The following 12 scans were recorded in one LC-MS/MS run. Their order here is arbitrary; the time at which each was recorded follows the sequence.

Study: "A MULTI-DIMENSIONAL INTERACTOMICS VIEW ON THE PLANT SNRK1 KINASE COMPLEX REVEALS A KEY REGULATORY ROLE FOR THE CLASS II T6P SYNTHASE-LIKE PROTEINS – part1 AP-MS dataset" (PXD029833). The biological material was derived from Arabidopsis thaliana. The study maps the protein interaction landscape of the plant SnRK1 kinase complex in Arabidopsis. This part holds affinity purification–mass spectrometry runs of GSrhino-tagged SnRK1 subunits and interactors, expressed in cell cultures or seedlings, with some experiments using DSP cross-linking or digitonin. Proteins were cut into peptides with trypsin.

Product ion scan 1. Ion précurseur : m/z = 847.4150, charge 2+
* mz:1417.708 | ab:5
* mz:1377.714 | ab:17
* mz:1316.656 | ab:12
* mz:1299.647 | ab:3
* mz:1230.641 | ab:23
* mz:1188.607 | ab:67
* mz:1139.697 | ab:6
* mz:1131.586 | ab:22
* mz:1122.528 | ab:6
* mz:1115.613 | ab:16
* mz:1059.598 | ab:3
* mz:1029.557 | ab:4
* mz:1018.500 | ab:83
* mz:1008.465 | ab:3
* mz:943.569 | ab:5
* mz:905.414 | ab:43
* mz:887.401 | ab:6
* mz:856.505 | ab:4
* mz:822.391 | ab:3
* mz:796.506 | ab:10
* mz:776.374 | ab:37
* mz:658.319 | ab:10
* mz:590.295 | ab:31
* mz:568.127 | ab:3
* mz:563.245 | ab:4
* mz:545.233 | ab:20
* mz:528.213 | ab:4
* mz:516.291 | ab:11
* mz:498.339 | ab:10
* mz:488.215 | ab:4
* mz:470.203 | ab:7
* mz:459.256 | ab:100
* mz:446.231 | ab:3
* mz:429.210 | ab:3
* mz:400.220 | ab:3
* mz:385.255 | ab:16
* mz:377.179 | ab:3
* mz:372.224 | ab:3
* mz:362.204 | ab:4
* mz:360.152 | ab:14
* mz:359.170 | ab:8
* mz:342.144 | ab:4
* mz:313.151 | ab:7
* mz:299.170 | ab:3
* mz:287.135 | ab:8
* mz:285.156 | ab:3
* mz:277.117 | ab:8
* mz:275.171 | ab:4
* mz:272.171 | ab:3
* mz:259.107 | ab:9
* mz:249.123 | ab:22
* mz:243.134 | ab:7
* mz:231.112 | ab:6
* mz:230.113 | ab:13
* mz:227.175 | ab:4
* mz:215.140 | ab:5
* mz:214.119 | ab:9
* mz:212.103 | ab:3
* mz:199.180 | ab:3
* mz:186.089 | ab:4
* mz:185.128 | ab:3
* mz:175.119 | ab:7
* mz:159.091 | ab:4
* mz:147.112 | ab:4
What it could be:
#1 EFTQGILEWMPSGAK (confidence 99%)
Annotated peaks:
y5: 459.256
y9: 1018.500
y11: 1188.607
y8: 905.414
y7: 776.374
y6: 590.295
a2: 249.123
y10: 1131.586
b5-18: 545.233
b3-18: 360.152
int. TQ: 230.113
y12: 1316.656
b6-18: 658.319
b2-18: 259.107
b2: 277.117
int. FTQ-18: 359.170
int. TQG: 287.135
int. PSGA: 313.151
int. LE: 243.134
y8-18: 887.401
y13: 1417.708
int. LE-28: 215.140
y3: 275.171
int. QG: 186.089
immonium W: 159.091
b4-18: 488.215
int. IL: 227.175
y4: 362.204
b5: 563.245
y1: 147.112
int. LEW: 429.210
int. TQGI: 400.220
int. FTQ: 377.179
int. QGI: 299.170
int. IL-28: 199.180
y12-17: 1299.647
int. TQ-18: 212.103
tR = 44.3 min

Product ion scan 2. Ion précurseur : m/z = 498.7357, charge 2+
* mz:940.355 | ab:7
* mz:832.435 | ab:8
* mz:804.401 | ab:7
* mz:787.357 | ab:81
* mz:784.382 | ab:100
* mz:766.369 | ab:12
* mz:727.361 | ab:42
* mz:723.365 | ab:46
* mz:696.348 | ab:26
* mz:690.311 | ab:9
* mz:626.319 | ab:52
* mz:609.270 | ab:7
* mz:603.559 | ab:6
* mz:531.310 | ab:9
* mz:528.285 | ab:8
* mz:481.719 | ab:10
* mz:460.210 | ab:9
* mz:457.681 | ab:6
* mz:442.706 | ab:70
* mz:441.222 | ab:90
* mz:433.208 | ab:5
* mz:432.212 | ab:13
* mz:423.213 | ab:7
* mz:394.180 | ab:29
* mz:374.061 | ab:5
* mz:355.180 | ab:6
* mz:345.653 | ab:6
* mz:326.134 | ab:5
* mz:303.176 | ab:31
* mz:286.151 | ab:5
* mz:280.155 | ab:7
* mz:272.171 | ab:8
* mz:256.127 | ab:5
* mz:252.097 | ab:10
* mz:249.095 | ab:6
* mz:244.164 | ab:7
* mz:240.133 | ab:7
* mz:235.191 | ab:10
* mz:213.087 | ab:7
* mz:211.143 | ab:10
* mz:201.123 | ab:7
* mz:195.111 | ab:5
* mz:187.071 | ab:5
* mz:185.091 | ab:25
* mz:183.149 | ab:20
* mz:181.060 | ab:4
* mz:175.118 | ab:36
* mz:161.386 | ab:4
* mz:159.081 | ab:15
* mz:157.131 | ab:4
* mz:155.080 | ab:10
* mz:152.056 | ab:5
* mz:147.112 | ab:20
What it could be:
#1 DPGTWHQR (confidence 99%)
Annotated peaks:
y6: 784.382
y7^2: 441.222
y4: 626.319
y5: 727.361
y1: 175.118
y2: 303.176
a2: 185.091
y7-18^2: 432.212
y6-18: 766.369
int. PG: 155.080
b3-18: 252.097
y3-17: 423.213
b2: 213.087
y5-18^2: 355.180
int. PGT: 256.127
y2-17: 286.151
tR = 29.0 min

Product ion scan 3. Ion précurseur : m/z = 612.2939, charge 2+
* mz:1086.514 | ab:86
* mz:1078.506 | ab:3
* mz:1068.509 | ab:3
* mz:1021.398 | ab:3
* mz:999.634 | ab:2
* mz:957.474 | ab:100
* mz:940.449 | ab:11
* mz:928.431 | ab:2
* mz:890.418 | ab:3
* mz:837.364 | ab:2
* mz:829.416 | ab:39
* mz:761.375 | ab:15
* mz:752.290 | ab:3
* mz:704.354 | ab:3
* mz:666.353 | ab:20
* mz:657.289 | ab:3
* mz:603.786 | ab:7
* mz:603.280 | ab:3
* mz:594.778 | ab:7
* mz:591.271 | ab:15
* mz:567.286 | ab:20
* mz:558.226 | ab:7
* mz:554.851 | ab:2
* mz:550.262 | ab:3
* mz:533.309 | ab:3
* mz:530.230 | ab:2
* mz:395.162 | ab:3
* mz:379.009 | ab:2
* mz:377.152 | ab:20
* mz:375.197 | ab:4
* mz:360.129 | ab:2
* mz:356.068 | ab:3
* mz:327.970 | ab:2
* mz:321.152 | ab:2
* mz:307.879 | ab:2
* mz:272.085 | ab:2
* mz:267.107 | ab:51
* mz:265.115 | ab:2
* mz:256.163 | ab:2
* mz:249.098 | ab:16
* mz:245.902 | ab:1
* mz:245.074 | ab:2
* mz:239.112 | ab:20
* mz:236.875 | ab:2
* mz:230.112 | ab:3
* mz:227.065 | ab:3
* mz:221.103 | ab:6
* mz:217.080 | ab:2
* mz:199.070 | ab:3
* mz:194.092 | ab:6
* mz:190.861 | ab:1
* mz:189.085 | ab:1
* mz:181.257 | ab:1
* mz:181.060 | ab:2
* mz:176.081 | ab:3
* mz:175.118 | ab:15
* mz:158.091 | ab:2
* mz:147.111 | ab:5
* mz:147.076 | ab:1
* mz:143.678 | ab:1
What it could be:
#1 HEQYVTQYR (confidence 99%)
Annotated peaks:
y7: 957.474
y8: 1086.514
b2: 267.107
y6: 829.416
a2: 239.112
y4: 567.286
b3-18: 377.152
y5: 666.353
b2-18: 249.098
y1: 175.118
y7-17: 940.449
b4: 558.226
y4-17: 550.262
y8-18: 1068.509
b5: 657.289
precursor-18^2: 603.280
int. TQ: 230.112
b3: 395.162
a4: 530.230
y2-17: 321.152
y1-17: 158.091
tR = 30.6 min

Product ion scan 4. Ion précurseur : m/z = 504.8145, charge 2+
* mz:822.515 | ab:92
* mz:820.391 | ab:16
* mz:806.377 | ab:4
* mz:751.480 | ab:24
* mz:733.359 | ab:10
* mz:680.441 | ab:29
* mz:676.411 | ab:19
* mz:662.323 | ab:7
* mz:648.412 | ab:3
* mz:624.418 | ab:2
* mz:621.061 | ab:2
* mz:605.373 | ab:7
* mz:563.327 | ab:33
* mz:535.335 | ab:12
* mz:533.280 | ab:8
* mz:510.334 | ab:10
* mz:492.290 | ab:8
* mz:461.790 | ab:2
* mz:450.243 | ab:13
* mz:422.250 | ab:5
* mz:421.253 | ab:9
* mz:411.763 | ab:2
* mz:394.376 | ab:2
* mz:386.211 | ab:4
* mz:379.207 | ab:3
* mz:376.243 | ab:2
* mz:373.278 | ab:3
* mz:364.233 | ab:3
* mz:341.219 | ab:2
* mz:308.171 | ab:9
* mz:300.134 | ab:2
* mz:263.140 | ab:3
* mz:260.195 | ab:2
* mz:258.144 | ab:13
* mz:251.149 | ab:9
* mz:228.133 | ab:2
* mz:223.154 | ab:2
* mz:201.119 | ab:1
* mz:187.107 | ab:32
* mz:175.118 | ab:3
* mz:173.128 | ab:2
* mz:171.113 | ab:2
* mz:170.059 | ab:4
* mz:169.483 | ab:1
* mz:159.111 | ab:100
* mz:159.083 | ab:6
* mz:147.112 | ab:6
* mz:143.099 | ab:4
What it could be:
#1 SVAAGLHLIK (confidence 99%)
Annotated peaks:
a2: 159.111
y8: 822.515
b2: 187.107
y6: 680.441
y7: 751.480
b3: 258.144
y4: 510.334
int. GLH: 308.171
int. GLHL: 421.253
int. LH: 251.149
y1: 147.112
int. AGLH: 379.207
int. LHL: 364.233
y3: 373.278
y2: 260.195
y8^2: 411.763
y7^2: 376.243
int. LH-28: 223.154
int. VA: 171.113
tR = 38.3 min

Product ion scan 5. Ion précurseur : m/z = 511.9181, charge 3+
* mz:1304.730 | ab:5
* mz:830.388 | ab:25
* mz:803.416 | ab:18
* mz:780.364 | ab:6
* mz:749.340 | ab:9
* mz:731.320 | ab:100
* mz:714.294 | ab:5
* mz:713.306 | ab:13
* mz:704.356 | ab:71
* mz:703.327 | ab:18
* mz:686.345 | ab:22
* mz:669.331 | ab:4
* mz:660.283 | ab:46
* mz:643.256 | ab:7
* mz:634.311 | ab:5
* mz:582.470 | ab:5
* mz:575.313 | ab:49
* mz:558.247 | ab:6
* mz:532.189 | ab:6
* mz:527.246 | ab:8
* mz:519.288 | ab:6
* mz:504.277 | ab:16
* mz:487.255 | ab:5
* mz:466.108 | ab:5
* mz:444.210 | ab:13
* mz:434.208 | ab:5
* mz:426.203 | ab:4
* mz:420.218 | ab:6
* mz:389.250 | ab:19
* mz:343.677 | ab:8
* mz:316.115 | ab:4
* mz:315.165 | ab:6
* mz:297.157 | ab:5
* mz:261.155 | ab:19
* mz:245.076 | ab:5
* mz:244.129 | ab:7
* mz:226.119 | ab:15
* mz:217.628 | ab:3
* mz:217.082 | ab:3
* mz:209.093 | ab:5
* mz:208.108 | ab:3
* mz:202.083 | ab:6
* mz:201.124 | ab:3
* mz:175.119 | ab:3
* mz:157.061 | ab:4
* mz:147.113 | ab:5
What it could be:
#1 KADETDAVEADKNK (confidence 99%)
Annotated peaks:
b7: 731.320
y6: 704.356
y5: 575.313
b6: 660.283
b8: 830.388
y6-18: 686.345
y3: 389.250
y2: 261.155
y13^2: 703.327
y4: 504.277
b4: 444.210
b7-18: 713.306
y6-18^2: 343.677
b5-18: 527.246
b6-17: 643.256
y2-17: 244.129
b3: 315.165
y1: 147.113
b7-17: 714.294
int. DE: 245.076
y4-17: 487.255
b3-18: 297.157
int. ADE: 316.115
int. TD: 217.082
tR = 26.8 min

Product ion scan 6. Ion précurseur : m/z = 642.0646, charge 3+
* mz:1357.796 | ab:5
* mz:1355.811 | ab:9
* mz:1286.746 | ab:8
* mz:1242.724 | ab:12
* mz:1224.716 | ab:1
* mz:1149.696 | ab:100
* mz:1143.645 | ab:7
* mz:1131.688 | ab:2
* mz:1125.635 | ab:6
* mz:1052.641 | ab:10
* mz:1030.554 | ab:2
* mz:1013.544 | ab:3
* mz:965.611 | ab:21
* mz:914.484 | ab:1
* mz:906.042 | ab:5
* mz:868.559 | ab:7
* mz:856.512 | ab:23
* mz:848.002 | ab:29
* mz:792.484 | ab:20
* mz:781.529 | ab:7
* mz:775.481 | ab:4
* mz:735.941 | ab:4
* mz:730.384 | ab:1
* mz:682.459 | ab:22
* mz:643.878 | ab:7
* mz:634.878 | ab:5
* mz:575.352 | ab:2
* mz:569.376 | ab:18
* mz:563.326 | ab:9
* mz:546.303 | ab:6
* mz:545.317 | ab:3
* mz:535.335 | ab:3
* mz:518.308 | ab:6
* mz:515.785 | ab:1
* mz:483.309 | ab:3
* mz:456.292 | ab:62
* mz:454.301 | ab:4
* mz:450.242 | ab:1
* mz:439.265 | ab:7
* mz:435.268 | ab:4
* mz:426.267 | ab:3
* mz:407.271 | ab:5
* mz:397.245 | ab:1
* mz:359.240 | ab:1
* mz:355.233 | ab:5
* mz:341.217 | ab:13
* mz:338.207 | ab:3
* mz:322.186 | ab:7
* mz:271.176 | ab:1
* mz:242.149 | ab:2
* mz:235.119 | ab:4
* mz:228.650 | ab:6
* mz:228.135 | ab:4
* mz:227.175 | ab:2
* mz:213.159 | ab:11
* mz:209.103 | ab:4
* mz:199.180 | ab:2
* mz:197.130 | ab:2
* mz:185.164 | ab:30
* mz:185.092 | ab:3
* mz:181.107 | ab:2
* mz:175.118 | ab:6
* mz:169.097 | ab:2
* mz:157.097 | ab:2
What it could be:
#1 LVQLLAHPSPSVLIPALR (confidence 99%)
Annotated peaks:
y11: 1149.696
y4: 456.292
a2: 185.164
y16-17^2: 848.002
y16^2: 856.512
y6: 682.459
y9: 965.611
y15^2: 792.484
y5: 569.376
b3: 341.217
b12: 1242.724
b2: 213.159
y10: 1052.641
b11-18^2: 563.326
b13: 1355.811
y12: 1286.746
y8: 868.559
y7: 781.529
b11: 1143.645
y12^2: 643.878
int. LAH: 322.186
y4-17: 439.265
y10-17^2: 518.308
y1: 175.118
b11-18: 1125.635
y4^2: 228.650
y17^2: 906.042
y12-18^2: 634.878
y13: 1357.796
int. QLL: 355.233
int. AH: 209.103
b7: 775.481
int. LLAH: 435.268
int. VQ: 228.135
y14^2: 735.941
int. HP: 235.119
b4: 454.301
y9^2: 483.309
int. PS: 185.092
y8-17^2: 426.267
int. AH-28: 181.107
int. LL: 227.175
int. LL-28: 199.180
int. PS-28: 157.097
y11^2: 575.352
int. QL: 242.149
y11-18: 1131.688
int. PA: 169.097
y3: 359.240
y2-17: 271.176
int. PSVL: 397.245
b12-18: 1224.716
tR = 43.9 min

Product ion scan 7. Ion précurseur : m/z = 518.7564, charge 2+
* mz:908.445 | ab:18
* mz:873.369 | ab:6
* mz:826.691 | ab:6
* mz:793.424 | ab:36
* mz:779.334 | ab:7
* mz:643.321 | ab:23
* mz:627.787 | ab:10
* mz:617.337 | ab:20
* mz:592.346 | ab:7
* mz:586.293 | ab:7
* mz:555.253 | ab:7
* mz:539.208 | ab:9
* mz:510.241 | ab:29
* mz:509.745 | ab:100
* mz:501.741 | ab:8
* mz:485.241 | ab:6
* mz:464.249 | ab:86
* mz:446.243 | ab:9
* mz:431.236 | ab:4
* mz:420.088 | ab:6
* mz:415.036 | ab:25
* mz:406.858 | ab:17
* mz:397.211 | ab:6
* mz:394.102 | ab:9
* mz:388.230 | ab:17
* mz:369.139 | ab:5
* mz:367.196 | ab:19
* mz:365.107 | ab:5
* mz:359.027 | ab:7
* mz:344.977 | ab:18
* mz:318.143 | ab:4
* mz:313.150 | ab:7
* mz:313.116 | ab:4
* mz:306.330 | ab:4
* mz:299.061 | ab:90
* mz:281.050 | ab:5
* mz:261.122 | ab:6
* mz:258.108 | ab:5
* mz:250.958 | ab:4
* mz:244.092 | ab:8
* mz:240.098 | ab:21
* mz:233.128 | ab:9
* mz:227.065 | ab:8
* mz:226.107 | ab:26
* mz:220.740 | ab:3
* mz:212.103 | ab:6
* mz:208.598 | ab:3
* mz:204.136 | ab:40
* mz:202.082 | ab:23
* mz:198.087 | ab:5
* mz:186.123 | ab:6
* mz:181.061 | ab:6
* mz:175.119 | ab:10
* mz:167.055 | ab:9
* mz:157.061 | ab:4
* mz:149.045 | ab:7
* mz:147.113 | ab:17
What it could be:
#1 QDSNKPYGK (confidence 99%)
Annotated peaks:
precursor-18^2: 509.745
y4: 464.249
y2: 204.136
y7: 793.424
precursor-17^2: 510.241
int. SN: 202.082
y3: 367.196
y8: 908.445
y1: 147.113
int. PY-28: 233.128
b2: 244.092
b2-17: 227.065
y5: 592.346
b5-18: 555.253
y2-18: 186.123
b8-17: 873.369
int. PY: 261.122
y7^2: 397.211
int. PYG: 318.143
b3-18: 313.116
tR = 25.3 min

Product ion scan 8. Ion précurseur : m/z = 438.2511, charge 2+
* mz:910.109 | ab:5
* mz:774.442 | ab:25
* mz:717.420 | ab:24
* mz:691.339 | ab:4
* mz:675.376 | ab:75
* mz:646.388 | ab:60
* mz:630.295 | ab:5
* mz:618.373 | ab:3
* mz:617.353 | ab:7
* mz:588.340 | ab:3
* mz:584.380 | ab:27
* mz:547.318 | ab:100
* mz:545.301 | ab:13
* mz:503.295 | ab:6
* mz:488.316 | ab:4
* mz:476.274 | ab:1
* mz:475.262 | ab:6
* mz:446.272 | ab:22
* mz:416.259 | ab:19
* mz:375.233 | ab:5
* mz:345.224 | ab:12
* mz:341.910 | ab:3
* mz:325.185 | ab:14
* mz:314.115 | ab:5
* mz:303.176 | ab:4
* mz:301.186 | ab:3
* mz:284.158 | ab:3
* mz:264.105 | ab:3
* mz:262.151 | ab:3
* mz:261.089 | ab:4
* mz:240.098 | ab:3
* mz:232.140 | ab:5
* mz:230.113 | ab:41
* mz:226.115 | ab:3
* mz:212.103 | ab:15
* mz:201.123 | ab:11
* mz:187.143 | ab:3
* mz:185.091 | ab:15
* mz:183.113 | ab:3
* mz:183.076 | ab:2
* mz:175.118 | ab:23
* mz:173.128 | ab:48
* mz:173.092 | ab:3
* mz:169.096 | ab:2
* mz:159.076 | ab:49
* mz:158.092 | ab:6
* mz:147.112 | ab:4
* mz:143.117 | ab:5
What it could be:
#1 TGAVTTLGR (confidence 99%)
Annotated peaks:
y5: 547.318
y6: 646.388
b2: 159.076
int. VT-28: 173.128
b3: 230.113
y8: 774.442
y7: 717.420
y1: 175.118
y4: 446.272
b3-18: 212.103
y3: 345.224
int. VT: 201.123
y1-17: 158.092
y2: 232.140
int. VT-18: 183.113
tR = 32.0 min

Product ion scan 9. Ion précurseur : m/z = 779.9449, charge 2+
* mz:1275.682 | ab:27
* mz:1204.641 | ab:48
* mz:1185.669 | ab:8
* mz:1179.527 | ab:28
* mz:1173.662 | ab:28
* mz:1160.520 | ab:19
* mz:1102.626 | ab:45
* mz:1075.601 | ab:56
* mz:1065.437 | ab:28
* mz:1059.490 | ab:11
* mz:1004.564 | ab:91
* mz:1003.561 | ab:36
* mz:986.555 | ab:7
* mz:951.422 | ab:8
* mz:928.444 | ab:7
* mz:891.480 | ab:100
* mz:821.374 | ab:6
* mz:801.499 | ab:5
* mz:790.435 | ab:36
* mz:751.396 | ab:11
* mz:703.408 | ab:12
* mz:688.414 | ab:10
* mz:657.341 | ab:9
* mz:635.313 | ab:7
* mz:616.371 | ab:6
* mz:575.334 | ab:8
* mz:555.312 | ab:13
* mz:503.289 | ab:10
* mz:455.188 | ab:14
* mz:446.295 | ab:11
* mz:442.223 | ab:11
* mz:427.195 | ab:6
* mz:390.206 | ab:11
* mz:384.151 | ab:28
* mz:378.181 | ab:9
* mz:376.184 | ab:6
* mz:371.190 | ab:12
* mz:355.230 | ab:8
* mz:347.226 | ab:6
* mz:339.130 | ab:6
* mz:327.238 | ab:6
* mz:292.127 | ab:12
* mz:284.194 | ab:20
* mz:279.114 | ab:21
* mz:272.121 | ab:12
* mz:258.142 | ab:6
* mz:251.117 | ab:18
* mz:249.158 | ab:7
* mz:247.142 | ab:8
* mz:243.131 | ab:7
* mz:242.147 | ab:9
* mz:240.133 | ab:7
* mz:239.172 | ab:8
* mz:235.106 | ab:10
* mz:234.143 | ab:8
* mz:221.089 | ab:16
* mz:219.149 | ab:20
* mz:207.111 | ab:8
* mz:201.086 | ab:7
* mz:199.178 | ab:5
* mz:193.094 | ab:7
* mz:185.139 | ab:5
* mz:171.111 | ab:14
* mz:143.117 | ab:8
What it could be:
#1 IGLAEAITSSILSAGR (confidence 99%)
Annotated peaks:
y9: 891.480
y10: 1004.564
y11: 1075.601
y12: 1204.641
y8: 790.435
y13: 1275.682
b3: 284.194
b2: 171.111
b6: 555.312
y7: 703.408
int. GLAE: 371.190
int. AEA: 272.121
y4: 390.206
y5: 503.289
int. GLA: 242.147
b4: 355.230
a2: 143.117
int. AE: 201.086
y10-18: 986.555
y6: 616.371
a4: 327.238
tR = 45.9 min

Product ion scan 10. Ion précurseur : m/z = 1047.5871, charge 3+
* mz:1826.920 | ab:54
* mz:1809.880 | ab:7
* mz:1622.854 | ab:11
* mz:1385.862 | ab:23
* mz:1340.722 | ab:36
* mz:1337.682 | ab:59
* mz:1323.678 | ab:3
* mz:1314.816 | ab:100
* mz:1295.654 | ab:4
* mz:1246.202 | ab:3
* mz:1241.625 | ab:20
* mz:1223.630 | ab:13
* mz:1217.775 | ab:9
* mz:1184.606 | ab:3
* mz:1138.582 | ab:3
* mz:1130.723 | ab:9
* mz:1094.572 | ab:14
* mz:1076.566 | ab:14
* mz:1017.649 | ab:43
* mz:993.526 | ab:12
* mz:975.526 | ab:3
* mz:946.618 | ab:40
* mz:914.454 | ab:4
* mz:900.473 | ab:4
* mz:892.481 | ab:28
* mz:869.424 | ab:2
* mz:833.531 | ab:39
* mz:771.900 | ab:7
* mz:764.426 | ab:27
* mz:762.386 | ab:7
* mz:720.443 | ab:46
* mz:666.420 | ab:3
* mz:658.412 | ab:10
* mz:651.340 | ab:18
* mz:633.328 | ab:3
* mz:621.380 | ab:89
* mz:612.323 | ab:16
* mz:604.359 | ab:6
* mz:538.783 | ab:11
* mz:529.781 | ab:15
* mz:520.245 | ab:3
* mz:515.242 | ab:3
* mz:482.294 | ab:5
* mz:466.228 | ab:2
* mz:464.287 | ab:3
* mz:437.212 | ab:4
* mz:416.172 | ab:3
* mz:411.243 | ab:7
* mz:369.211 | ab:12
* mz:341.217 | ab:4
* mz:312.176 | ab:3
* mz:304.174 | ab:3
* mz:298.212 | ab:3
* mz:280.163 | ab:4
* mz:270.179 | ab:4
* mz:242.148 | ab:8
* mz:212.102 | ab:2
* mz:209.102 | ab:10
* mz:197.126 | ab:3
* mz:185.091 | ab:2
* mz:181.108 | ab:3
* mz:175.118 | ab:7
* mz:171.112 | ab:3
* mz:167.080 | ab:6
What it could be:
#1 HALDTLLQTTFVNSVDAPSLALLVPIVHR (confidence 99%)
Annotated peaks:
y12: 1314.816
y5: 621.380
b17: 1826.920
y6: 720.443
y9: 1017.649
y8: 946.618
y7: 833.531
b12: 1340.722
b8: 892.481
b7: 764.426
y13: 1385.862
b6: 651.340
b11-18^2: 612.323
b10: 1094.572
b10-18: 1076.566
b11-18: 1223.630
b9: 993.526
int. APSL: 369.211
b10-18^2: 538.783
b15-18: 1622.854
b2: 209.102
y10: 1130.723
y11: 1217.775
int. LQ: 242.148
b17-17: 1809.880
b14-18^2: 762.386
y1: 175.118
y3: 411.243
int. PS-18: 167.080
y5-17: 604.359
int. PSLAL: 482.294
b4: 437.212
b6-18: 633.328
b3-18: 304.174
b9-18: 975.526
y2: 312.176
b5-18: 520.245
int. VP: 197.126
b12-17: 1323.678
int. NSVD: 416.172
int. LAL: 298.212
a2: 181.108
int. PS: 185.091
tR = 46.2 min

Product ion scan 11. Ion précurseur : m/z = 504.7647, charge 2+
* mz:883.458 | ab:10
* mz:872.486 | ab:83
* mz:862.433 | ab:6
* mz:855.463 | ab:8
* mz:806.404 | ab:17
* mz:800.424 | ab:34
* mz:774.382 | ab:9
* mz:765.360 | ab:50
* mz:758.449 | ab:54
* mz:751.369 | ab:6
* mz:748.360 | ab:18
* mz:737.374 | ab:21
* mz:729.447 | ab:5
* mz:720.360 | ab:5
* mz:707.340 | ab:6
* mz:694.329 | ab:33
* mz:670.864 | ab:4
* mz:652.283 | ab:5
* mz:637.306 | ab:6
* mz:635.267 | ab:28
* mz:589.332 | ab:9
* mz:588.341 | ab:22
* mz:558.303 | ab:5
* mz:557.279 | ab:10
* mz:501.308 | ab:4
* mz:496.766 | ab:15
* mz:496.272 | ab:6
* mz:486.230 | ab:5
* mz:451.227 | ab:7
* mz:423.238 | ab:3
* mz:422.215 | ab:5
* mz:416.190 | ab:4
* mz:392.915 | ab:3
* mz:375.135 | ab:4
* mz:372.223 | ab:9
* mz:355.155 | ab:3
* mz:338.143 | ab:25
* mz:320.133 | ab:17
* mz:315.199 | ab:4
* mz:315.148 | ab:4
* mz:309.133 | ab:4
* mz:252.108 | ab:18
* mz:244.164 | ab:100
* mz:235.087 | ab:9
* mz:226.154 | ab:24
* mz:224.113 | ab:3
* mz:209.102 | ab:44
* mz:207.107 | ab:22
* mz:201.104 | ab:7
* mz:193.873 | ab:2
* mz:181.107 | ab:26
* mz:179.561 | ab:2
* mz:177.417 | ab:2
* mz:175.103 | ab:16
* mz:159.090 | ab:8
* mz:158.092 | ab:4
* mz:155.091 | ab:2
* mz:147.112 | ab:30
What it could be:
#1 HAEIWGAPK (confidence 99%)
Annotated peaks:
y2: 244.164
b7: 765.360
b2: 209.102
y7: 800.424
b6: 694.329
y1: 147.112
a2: 181.107
b3: 338.143
y2-18: 226.154
a7: 737.374
b3-18: 320.133
y4: 372.223
immonium W: 159.090
b4: 451.227
b5: 637.306
int. EIWG: 486.230
y5: 558.303
y3: 315.199
Probably mixed in: HNGLSLVGGR, charge 2, m/z 505.28; its peaks: b2 252.108, b4 422.215, y6 588.341, y8 758.449, y9 872.486
tR = 34.3 min

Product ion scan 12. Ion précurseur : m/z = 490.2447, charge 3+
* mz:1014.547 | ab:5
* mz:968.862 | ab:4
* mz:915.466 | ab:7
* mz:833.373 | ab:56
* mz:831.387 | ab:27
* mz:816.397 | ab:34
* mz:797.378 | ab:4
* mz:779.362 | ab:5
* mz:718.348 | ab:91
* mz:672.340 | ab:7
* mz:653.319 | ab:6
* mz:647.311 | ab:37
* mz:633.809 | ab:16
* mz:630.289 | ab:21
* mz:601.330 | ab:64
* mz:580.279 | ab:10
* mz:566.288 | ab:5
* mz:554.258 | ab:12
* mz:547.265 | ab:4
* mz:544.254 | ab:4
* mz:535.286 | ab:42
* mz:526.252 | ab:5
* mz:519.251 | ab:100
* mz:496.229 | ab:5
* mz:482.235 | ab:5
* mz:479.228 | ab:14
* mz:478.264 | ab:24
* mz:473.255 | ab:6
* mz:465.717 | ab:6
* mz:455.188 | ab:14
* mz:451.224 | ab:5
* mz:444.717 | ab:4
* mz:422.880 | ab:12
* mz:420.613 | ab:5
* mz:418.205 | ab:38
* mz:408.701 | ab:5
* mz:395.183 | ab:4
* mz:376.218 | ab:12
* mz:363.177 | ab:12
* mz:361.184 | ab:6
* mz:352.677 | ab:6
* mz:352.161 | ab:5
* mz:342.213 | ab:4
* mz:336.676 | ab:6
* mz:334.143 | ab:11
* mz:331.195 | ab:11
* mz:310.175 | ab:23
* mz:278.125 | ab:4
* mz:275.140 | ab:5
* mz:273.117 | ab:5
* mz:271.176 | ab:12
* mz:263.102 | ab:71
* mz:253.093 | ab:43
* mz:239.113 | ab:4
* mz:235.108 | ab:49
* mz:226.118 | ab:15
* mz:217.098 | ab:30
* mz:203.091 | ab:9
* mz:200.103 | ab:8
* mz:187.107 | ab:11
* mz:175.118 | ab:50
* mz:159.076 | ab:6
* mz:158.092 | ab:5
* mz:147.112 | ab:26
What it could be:
#1 TTHDVVGSHGPAYK (confidence 99%)
Annotated peaks:
y5: 535.286
y8: 816.397
y1: 147.112
y4: 478.264
y2: 310.175
y12^2: 633.809
int. GPA: 226.118
b4: 455.188
b5: 554.258
int. HGPA: 363.177
y12^3: 422.880
b12^2: 580.279
y9: 915.466
y6: 672.340
y6^2: 336.676
b6: 653.319
b10^2: 496.229
int. HDV: 352.161
b8-18: 779.362
y8^2: 408.701
y10: 1014.547
b8: 797.378
tR = 29.1 min